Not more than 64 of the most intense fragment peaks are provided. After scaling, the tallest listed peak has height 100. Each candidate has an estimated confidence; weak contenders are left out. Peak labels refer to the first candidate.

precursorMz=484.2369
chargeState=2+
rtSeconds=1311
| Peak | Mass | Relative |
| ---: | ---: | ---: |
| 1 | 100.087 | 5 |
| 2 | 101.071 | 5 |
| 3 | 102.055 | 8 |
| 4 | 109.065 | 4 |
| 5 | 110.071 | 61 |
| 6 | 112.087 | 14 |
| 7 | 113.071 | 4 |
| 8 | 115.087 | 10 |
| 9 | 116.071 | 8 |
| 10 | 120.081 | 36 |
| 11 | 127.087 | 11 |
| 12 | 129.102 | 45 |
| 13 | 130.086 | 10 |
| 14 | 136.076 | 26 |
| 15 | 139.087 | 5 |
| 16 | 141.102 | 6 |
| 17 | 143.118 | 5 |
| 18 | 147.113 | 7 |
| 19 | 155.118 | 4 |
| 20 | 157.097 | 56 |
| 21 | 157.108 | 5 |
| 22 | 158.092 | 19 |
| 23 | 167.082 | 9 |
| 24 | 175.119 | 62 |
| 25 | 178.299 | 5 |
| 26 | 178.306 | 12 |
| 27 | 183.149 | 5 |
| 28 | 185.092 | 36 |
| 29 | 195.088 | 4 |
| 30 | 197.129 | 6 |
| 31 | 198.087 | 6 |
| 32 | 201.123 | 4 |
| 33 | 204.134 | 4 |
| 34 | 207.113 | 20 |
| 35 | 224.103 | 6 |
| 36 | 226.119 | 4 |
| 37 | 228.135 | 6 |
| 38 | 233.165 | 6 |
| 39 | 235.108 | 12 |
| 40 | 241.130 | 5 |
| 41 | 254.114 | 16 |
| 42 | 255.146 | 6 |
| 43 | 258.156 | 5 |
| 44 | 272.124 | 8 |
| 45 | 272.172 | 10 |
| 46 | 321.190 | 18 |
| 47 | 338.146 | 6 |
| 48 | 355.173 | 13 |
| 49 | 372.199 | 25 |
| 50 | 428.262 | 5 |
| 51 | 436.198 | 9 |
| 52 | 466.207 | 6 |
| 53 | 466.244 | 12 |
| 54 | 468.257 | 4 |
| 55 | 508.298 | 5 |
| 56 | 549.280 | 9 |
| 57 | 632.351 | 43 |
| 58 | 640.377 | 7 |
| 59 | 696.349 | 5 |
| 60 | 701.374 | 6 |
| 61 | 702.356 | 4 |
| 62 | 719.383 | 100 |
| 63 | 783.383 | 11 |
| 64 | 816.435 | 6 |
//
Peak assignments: 175.119 -> y1 | 436.198 -> y3 | 549.280 -> y4 | 696.349 -> y5 | 783.383 -> y6 | 185.092 -> b2 | 272.124 -> b3 | 157.108 -> y1-H2O | 158.092 -> y1-NH3 | 258.156 -> y2-CH4SO | 372.199 -> y3-CH4SO | 632.351 -> y5-CH4SO | 719.383 -> y6-CH4SO | 816.435 -> y7-CH4SO | 167.082 -> b2-H2O | 254.114 -> b3-H2O | 157.097 -> a2 | 112.087 -> immonium R-NH3 | 120.081 -> immonium F
Interpretation: SPSFINM(ox)R
Match probability: 0.99
Molecular formula: C41H66N12O13S
Mass error: -0.1 ppm
Cleavages seen: 5 of 7
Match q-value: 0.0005

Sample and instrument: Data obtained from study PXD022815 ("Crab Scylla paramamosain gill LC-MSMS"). Source organism: Scylla paramamosain. Label-free proteomics of mud crab gills to study responses to low (5 ppt) and high (33 ppt) salinity compared with 25 ppt control, after 6 hours and 10 days of exposure. Three individuals per group were sampled. enzyme=trypsin. Acquired on Orbitrap Fusion Lumos with HCD.